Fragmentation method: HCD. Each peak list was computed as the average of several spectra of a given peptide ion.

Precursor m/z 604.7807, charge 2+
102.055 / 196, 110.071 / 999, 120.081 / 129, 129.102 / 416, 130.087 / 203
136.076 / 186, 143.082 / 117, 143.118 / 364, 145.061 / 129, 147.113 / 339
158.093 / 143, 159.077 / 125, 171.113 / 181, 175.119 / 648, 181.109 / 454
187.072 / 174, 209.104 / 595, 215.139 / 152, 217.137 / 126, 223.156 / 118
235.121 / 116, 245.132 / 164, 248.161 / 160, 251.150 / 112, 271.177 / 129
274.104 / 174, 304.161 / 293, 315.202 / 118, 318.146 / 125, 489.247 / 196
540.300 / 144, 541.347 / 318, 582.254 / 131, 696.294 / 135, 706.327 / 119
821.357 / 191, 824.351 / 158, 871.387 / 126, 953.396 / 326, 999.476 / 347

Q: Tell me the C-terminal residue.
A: Arginine (R).

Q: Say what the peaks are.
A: y1+ +R = 175.119, y2+ +E = 304.161, y4+ +YD = 582.254, y5+ +N = 696.294, y6+ +Q = 824.351, y7+ +E = 953.396, b2+ +AA = 143.082, y1-NH3+ = 158.093, E immonium = 102.055, Y immonium = 136.076

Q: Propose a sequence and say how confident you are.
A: AAIEQNYDER
Confidence: 99%
Could also be: n/a